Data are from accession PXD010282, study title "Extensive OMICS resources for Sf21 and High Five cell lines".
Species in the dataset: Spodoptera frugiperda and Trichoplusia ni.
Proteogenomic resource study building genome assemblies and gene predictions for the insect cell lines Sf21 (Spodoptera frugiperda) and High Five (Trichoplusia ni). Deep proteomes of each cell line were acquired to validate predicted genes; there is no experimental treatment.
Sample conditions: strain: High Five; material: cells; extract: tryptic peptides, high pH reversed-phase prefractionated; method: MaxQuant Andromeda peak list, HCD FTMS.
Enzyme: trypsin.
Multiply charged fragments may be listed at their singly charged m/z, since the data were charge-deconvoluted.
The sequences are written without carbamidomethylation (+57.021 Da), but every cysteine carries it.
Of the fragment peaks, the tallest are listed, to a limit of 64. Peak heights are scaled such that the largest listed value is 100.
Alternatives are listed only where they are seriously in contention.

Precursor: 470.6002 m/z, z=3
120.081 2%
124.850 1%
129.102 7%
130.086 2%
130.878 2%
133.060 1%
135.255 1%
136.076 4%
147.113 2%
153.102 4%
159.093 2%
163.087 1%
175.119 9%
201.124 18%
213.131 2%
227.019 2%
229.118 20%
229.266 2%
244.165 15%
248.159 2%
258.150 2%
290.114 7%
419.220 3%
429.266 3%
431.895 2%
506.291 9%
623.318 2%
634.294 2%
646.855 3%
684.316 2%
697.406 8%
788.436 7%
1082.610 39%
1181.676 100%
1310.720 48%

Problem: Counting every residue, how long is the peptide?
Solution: It contains 13 residues.

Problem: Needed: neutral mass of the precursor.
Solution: It is 1408.779 Da, since (m/z − 1.00728) × 3 gives that value.

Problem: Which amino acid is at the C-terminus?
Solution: R = arginine.

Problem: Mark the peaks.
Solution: 175.12: y1 | 697.41: y6 | 506.29: y9^2 | 1082.61: y10 | 1181.68: y11 | 1310.72: y12 | 229.12: b2 | 646.86: y12-H2O^2 | 201.12: a2

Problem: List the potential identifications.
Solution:
1. VEVAASRPSPIQR (very strong, 99%)

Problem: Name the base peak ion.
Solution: m/z 1181.676, ion y11, the last 11 residues (VAASRPSPIQR), charge 1+.